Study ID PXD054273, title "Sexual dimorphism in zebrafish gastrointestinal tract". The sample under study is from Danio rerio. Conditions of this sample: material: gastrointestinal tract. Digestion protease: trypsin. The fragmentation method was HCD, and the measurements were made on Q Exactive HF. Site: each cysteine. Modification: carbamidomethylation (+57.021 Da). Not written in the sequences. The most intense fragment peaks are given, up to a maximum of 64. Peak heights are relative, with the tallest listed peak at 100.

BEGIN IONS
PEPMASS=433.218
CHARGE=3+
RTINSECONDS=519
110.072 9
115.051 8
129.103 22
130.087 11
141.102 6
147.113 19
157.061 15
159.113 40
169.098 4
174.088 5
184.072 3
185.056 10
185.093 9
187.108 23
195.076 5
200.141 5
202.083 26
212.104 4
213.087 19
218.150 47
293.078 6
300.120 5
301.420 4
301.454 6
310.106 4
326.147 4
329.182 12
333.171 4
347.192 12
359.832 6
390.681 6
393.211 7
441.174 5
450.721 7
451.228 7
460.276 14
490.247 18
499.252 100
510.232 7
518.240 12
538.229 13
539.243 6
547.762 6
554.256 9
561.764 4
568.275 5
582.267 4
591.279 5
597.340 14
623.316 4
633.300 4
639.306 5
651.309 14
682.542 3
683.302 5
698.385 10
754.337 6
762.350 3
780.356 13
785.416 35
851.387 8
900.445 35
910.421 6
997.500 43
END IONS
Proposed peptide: VSNPDSTHIEAK
Confidence: 99%
Lower-ranked matches: none found
Mods: none
Molecular formula: C54H88N16O21
Share of listed intensity explained: 78%
Backbone bonds with an ion: 10 of 11
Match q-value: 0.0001
From protein: Sucrase-isomaltase, intestinal (si, A0AC58HWA7)
Taxon: Danio rerio
Residues whose order the peaks leave open: V1-S2
Labelled peaks: 499.25 -> y9^2+ | 218.15 -> y2 | 997.50 -> y9 | 159.11 -> a2 | 785.42 -> y7 | 900.45 -> y8 | 202.08 -> SN internal | 187.11 -> b2 | 129.10 -> y1-18 | 147.11 -> y1 | 213.09 -> PD internal | 490.25 -> y9-18^2+ | 460.28 -> y4 | 597.34 -> y5 | 651.31 -> PDSTHI internal | 538.23 -> PDSTH internal | 347.19 -> y3 | 329.18 -> y3-18 | 130.09 -> y1-17 | 698.39 -> y6 | 110.07 -> imm H | 185.09 -> PD-28 internal | 393.21 -> y7^2+ | 451.23 -> HIEA internal | 450.72 -> y8^2+ | 547.76 -> y10-17^2+ | 300.12 -> PDS internal | 200.14 -> y2-18 | 174.09 -> SN-28 internal | 441.17 -> DSTH internal | 683.30 -> b7-18 | 591.28 -> y11-17^2+ | 326.15 -> STH internal | 212.10 -> NP internal | 333.17 -> y9^3+ | 169.10 -> b2-18 | 184.07 -> SN-18 internal